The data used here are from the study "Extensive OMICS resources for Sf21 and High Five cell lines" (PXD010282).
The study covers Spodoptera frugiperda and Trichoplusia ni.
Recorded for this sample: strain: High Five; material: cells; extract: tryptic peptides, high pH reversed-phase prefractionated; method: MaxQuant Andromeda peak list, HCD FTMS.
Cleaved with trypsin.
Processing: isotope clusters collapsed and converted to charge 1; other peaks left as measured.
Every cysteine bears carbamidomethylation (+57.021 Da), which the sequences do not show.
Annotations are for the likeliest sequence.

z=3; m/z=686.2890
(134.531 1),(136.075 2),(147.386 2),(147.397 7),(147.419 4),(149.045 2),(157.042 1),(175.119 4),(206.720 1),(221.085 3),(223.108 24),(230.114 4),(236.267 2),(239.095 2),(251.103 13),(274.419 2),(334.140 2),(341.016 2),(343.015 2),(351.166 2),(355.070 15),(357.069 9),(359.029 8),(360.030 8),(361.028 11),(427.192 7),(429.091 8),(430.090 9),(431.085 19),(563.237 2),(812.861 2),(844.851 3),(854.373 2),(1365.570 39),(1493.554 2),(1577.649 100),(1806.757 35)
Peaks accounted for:
  175.119 y1 +R
  427.192 y6++
  1365.570 y10
  1577.649 y12 +PD
  1806.757 y14 +TQ
  251.103 b2 +SY
  844.851 y13-NH3++
  334.140 b3-H2O
  223.108 a2
  230.114 int(TQ)
  136.075 imm Y
Possible peptides:
1. SYTQPDYAYDDRDYER: strong, 90%
Elemental formula: C89H121N23O34
Monoisotopic mass: 2055.8446 Da
Precursor error: +0.3 ppm
Explained intensity: 64%
Bond coverage: 5 of 15
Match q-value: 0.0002
Protein's organism: Trichoplusia ni